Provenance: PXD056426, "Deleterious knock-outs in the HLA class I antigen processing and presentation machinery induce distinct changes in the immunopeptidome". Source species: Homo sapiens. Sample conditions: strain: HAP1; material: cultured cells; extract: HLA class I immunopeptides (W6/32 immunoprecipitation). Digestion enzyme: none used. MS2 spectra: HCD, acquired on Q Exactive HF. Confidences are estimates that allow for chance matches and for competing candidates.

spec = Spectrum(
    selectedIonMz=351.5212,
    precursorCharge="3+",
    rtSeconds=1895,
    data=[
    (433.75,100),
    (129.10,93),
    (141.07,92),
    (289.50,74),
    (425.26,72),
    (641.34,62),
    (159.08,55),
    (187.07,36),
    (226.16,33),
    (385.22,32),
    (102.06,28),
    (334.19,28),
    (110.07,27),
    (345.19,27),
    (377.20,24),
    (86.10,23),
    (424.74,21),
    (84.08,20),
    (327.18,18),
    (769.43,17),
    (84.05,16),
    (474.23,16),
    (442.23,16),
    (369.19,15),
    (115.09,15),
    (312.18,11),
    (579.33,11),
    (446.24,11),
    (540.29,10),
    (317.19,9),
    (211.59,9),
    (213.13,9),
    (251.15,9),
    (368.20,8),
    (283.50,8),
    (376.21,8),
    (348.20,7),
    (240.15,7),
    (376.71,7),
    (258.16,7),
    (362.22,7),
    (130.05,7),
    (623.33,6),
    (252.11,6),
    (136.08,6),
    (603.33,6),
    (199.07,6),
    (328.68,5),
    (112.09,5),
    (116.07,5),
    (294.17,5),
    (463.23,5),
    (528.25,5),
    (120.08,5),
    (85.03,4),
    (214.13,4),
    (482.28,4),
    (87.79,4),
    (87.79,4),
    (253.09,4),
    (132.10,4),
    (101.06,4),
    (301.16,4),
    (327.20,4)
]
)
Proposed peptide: ADPKTDHRL
Reliability: 99%
Mods: none
Monoisotopic mass: 1051.5411 Da
Error: +0.7 ppm
Share of listed intensity explained: 54%
Bond coverage: 6 of 8
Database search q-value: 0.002
Protein: RNA transcription, translation and transport factor protein (RTRAF, Q9Y224)
Position in protein: 231-239
Protein's organism: Homo sapiens
Measured neutral mass: 1051.542 Da
Order taken from the database: A1-D2, H7-R8
Assignments:
84.08 → imm(K-NH3)
86.10 → imm(L/I)
110.07 → imm(H)
112.09 → imm(R-NH3)
132.10 → y1+
159.08 → a2+
187.07 → b2+
213.13 → y3++
226.16 → int PK
253.09 → int DH
289.50 → y7+++
294.17 → int HR
327.20 → int PKT
376.21 → y6-H2O++
376.71 → y6-NH3++
385.22 → y6++
424.74 → y7-H2O++
425.26 → y3+
433.75 → y7++
442.23 → int DPKT
540.29 → y4+
623.33 → y5-H2O+
641.34 → y5+
769.43 → y6+